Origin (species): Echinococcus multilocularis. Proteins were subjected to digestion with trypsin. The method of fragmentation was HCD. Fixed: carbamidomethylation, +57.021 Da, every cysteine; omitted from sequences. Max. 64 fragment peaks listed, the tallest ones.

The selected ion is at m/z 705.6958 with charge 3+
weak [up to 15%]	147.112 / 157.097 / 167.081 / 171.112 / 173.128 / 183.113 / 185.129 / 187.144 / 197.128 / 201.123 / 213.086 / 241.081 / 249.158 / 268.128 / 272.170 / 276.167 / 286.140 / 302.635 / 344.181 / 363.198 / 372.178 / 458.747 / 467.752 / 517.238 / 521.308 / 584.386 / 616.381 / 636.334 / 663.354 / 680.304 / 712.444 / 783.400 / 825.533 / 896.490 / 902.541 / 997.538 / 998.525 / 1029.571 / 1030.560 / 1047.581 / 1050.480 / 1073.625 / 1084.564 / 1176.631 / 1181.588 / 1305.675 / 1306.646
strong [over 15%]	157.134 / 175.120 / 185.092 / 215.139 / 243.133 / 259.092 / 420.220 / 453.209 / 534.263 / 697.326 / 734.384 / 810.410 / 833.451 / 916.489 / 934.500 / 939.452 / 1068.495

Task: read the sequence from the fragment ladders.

The precursor appears at m/z 705.6958 with charge 3+; its neutral mass is 2114.066 Da.

The y ions, taken from the C-terminus, build up from water plus a proton (19.018):
y1 175.120: +156.102 = R
y2 276.167: +101.047 = T
y3 363.198: +87.031 = S
y4 420.220: +57.022 = G
y5 534.263: +114.043 = N
y6 697.326: +163.063 = Y
y7 810.410: +113.084 = L/I
y8 939.452: +129.042 = E
y9 1068.495: +129.043 = E
y10 1181.588: +113.093 = L/I
What remains between the final y ion and the whole peptide (MH+)? 933.48 = a stretch of undetermined residues

b ladder as read from the N-terminus, with a proton (1.007) as the base:
b(n) 453.209: +452.202 = a stretch of undetermined residues
b(n) 734.384: +281.175 = a stretch of undetermined residues
b(n) 833.451: +99.067 = V
b(n) 934.500: +101.049 = T
b(n) 1047.581: +113.081 = L/I
b(n) 1176.631: +129.050 = E
b(n) 1305.675: +129.044 = E

The steps fix {452.202}{281.175}VTLEELYNGSTR, where a mass stands for residues that they leave open. Read L as L or I.

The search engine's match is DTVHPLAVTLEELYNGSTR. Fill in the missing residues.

452.202 = DTVH (calculated 452.202)
281.175 = PLA (calculated 281.174)
Calculated mass 2114.064 Da; observed 2114.066 Da.

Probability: 0.99
Annotation:
175.120,y1 +R
276.167,y2 +T
363.198,y3 +S
420.220,y4 +G
534.263,y5 +N
697.326,y6 +Y
810.410,y7 +L
939.452,y8 +E
1068.495,y9 +E
1181.588,y10 +L
453.209,b4
734.384,b7 +PLA
833.451,b8 +V
934.500,b9 +T
467.752,b9 2+
1047.581,b10 +L
1176.631,b11 +E
1305.675,b12 +E
517.238,y5-NH3
680.304,y6-NH3
1050.480,y9-H2O
916.489,b9-H2O
458.747,b9-H2O 2+
1029.571,b10-H2O
157.134,int LA-CO
171.112,int AV
173.128,int TV-CO
183.113,int TV-H2O
185.129,int LA
187.144,int TL-CO
197.128,int TL-H2O
201.123,int TV
215.139,int TL
241.081,int EE-H2O
243.133,int LE
259.092,int EE
344.181,int TLE
372.178,int LEE
Probable second peptide in the scan: IDPSTLFDFQVK (2+, m/z 705.37): y1 147.112, y4 521.308, y5 636.334, y6 783.400, y7 896.490, y8 997.538, y9 1084.564